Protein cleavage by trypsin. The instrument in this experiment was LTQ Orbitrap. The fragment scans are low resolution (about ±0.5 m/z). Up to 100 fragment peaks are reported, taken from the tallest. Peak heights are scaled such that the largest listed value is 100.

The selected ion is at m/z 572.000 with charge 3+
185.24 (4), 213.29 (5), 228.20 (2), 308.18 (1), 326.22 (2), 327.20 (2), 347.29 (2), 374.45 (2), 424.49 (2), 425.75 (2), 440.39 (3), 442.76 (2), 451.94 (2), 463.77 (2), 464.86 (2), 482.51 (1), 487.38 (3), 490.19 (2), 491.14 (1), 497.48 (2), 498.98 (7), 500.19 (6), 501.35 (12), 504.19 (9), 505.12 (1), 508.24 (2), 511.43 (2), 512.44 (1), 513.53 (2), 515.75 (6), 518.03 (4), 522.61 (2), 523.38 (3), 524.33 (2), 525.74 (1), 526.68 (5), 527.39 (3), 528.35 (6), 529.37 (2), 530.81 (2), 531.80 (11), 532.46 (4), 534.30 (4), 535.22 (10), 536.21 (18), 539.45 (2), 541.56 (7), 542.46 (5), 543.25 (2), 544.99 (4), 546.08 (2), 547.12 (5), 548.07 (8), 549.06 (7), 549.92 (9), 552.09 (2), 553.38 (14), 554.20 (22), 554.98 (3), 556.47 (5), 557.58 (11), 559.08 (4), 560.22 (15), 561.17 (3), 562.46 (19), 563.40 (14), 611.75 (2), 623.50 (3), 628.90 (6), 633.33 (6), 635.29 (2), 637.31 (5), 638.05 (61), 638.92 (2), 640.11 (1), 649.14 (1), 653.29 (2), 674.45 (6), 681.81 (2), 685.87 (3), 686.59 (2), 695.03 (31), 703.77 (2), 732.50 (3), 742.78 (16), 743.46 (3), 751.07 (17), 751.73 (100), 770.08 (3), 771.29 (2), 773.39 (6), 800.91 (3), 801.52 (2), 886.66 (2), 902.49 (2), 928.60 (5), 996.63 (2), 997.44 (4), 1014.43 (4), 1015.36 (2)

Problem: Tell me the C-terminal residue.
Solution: The residue is arginine (R).

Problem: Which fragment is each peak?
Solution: y12²⁺ 751.73 | y10²⁺ 638.05 | y11²⁺ 695.03 | y12-H2O²⁺ or y12-NH3²⁺ 742.78 | y12³⁺ 501.35 | y8²⁺ 531.80 | y3 504.19 | y4 633.33 | b2 213.29 | y7 928.60 | a2 185.24 | y13²⁺ 800.91 | b4 440.39 | y5 732.50 | y7²⁺ 464.86 | y3 iso1 505.12

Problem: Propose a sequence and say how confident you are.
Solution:
  IVLNPDK[Label:13C(6)]PVVEWHR[Label:13C(6)]	0.99

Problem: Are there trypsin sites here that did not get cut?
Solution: No, none.

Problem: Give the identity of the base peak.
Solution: That's y12²⁺ at m/z 751.73, in other words the last 12 residues (LNPDKPVVEWHR), charge 2+.

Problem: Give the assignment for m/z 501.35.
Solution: The peak at m/z 501.35 is the ion y12³⁺, which here means the last 12 residues (LNPDKPVVEWHR), charge 3+.

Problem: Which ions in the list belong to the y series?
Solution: y3, y4, y5, y7, y8, y10, y11, y12 and y13.